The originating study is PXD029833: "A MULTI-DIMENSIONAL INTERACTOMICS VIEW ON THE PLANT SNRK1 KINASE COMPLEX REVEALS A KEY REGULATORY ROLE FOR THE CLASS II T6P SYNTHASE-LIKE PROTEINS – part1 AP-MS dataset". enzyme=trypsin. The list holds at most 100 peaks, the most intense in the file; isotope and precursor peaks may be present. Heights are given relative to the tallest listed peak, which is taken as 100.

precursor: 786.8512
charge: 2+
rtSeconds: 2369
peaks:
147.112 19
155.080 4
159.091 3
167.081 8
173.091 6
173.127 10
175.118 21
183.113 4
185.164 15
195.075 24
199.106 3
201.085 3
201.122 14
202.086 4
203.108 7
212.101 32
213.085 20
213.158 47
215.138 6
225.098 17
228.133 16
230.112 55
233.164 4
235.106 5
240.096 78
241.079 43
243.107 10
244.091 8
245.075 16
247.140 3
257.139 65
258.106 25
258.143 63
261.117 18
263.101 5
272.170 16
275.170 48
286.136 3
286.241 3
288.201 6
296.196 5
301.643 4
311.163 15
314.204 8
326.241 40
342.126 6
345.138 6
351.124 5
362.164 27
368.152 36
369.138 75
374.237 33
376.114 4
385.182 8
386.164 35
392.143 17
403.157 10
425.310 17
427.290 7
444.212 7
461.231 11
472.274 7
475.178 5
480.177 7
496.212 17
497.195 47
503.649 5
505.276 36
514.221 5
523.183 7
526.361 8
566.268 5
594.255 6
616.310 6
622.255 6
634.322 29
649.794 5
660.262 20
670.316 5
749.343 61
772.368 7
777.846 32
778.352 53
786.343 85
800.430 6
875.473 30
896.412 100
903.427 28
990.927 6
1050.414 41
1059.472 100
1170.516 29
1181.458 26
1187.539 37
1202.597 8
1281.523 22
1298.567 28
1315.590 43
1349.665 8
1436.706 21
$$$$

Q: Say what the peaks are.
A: 147.112 = y1 +K; 275.170 = y2 +Q; 374.237 = y3 +V; 505.276 = y4 +M; 634.322 = y5 +E; 749.343 = y6 +D; 896.412 = y7 +F; 1059.472 = y8 +Y; 1187.539 = y9 +Q; 1315.590 = y10 +Q; 258.106 = b2 +QE; 386.164 = b3 +Q; 514.221 = b4 +Q; 616.310 = y5-H2O; 1298.567 = y10-NH3; 240.096 = b2-H2O; 241.079 = b2-NH3; 368.152 = b3-H2O; 369.138 = b3-NH3; 496.212 = b4-H2O; 497.195 = b4-NH3; 660.262 = b5-NH3; 1050.414 = b8-H2O; 230.112 = a2; 777.846 = parent-H2O²⁺; 228.133 = int VQ; 235.106 = int FD-CO; 245.075 = int DE; 263.101 = int FD; 376.114 = int DEM; 392.143 = int FDE; 475.178 = int DEMV; 523.183 = int FDEM; 778.352 = parent-H2O²⁺ M+1

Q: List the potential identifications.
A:
#1 QEQQYFDEMVQK - 0.99

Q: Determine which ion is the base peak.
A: The peak at m/z 896.412 is assigned to y7, which represents the last 7 residues (FDEMVQK), charge 1+.

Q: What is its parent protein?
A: T-complex protein 1 subunit epsilon (CCT5, O04450), residues 276 to 287 (shared; other genes: 1).

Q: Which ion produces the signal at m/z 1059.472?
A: The peak at m/z 1059.472 belongs to y8, i.e. the last 8 residues (YFDEMVQK), charge 1+.

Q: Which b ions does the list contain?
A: b2, b3 and b4.